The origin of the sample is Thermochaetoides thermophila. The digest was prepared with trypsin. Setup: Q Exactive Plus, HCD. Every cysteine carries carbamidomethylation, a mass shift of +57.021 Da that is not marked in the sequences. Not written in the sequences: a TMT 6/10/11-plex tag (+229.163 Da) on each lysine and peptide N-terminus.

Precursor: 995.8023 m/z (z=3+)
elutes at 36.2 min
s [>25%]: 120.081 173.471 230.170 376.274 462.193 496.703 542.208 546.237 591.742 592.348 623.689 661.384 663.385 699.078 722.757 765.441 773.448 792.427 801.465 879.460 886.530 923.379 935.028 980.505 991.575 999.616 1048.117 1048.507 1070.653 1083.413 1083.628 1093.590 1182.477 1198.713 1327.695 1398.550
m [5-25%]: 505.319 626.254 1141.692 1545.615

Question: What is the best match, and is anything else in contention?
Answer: ECM[+15.9949]QECVSEFISFITSEASEK
How sure: 99%
Alternatives: none close

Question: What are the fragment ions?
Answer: y1 376.274, y2 505.319, y3 592.348, y4 663.385, y5 792.427, y6 879.460, y7 980.505, y8 1093.590, y10 1327.695, b5 923.379, b6 1083.413, b7 1182.477, b9 1398.550, b10 1545.615, imm F 120.081, tag ion 230.170

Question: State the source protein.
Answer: Putative transcriptional activator hap3 protein (CTHT_0053940, G0SBK8, Chaetomium thermophilum), residues 77 to 97.

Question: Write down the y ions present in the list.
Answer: y1, y2, y3, y4, y5, y6, y7, y8 and y10.